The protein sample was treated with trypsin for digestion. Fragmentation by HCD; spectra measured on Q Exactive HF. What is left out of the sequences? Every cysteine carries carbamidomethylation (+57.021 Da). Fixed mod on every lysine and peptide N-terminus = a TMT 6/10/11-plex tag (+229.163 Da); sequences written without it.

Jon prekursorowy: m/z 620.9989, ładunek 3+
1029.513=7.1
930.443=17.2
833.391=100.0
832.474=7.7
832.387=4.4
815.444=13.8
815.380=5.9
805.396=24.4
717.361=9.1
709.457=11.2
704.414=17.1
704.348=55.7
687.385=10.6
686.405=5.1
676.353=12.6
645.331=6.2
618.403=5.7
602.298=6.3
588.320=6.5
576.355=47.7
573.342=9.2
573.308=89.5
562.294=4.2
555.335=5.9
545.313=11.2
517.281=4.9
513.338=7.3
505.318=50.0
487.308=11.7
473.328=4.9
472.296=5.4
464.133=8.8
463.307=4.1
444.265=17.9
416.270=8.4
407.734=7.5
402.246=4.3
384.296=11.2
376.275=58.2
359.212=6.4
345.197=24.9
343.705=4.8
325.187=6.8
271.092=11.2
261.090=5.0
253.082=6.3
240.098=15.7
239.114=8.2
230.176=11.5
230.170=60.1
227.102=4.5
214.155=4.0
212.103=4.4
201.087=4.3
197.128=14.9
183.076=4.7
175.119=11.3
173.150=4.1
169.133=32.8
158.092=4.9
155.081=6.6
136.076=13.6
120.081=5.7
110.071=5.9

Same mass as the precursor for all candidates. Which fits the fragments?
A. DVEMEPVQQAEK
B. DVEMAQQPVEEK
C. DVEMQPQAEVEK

The answer is A, DVEMEPVQQAEK. Per candidate, the matched b and y ions number 12 for A, 6 for B and 6 for C.

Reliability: very strong, 99%
Peak identities: 833.39 b5 | 573.31 b3 | 230.17 tag ion | 376.28 y1 | 704.35 b4 | 505.32 y2 | 576.36 y3 | 169.13 PV-CO internal | 345.20 b1 | 805.40 a5 | 444.27 b2 | 930.44 b6 | 704.41 y4 | 197.13 PV internal | 815.44 y5-NH3 | 676.35 a4 | 487.31 y2-H2O | 545.31 a3 | 687.39 y4-NH3 | 416.27 a2 | 832.47 y5 | 407.73 y5-H2O^2 | 1029.51 b7 | 325.19 PVQ internal | 815.38 b5-H2O | 686.41 y4-H2O | 261.09 EM internal | 343.71 y4-H2O^2 | 183.08 AE-H2O internal | 227.10 EP internal | 201.09 AE internal